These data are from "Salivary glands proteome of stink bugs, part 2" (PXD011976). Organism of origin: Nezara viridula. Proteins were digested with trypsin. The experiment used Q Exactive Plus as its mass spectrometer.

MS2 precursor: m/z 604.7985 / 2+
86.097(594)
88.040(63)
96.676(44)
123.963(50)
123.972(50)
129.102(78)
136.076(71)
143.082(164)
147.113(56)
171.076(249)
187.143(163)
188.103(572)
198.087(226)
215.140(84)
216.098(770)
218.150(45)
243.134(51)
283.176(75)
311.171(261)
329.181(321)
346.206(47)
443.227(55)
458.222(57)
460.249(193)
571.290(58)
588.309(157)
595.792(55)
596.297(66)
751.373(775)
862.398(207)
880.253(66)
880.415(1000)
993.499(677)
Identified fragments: 147.113 = y(1) +K | 218.150 = y(2) +A | 346.206 = y(3) +Q | 460.249 = y(4) +N | 588.309 = y(5) +Q | 751.373 = y(6) +Y | 880.415 = y(7) +E | 993.499 = y(8) +L | 216.098 = b(2) +NT | 329.181 = b(3) +L | 458.222 = b(4) +E | 129.102 = y(1)-H2O | 443.227 = y(4)-NH3 | 862.398 = y(7)-H2O | 198.087 = b(2)-H2O | 311.171 = b(3)-H2O | 188.103 = a(2) | 595.792 = precursor-H2O++ | 187.143 = int(TL-CO) | 215.140 = int(TL) | 243.134 = int(LE) | 86.097 = Imm-L/I | 136.076 = Imm-Y | 596.297 = precursor-H2O++ isotope
Candidate: NTLEYQNQAK (confident, 99%)
Modifications: none
Calculated monoisotopic mass: 1207.5833 Da
Precursor error: -0.7 ppm
Species: Nezara viridula
Residues whose order the peaks leave open: N1-T2